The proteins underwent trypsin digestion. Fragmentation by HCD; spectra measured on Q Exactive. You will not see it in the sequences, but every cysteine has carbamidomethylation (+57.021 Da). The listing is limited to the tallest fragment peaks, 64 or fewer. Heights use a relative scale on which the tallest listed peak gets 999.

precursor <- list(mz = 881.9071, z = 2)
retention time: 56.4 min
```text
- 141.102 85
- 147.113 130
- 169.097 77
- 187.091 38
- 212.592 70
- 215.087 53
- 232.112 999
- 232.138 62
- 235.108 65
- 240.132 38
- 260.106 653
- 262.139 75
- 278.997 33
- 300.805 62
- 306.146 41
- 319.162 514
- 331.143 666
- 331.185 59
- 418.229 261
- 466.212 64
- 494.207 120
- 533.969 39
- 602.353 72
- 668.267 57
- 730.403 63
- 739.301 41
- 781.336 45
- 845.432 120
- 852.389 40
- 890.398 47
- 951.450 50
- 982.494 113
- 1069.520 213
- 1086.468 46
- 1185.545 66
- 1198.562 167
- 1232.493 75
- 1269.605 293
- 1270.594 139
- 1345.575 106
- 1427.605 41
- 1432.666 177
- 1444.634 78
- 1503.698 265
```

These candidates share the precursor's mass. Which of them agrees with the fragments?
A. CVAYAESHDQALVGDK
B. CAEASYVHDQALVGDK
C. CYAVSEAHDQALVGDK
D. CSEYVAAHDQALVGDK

Selected: A, CVAYAESHDQALVGDK. The counts of b and y ions that match are 19 for A, 11 for B, 13 for C and 11 for D.

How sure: 99%
Explained peaks: y1 147.113; a2 232.112; internal-AY 235.108; b2 260.106; y2 262.139; internal-AYA 306.146; y3 319.162; b3 331.143; y4 418.229; a4 466.212; b4 494.207; y6 602.353; y7 730.403; y8 845.432; y9 982.494; y10 1069.520; y11 1198.562; b11 1232.493; y12 1269.605; b12 1345.575; b13-NH3 1427.605; y13 1432.666; b13 1444.634; y14 1503.698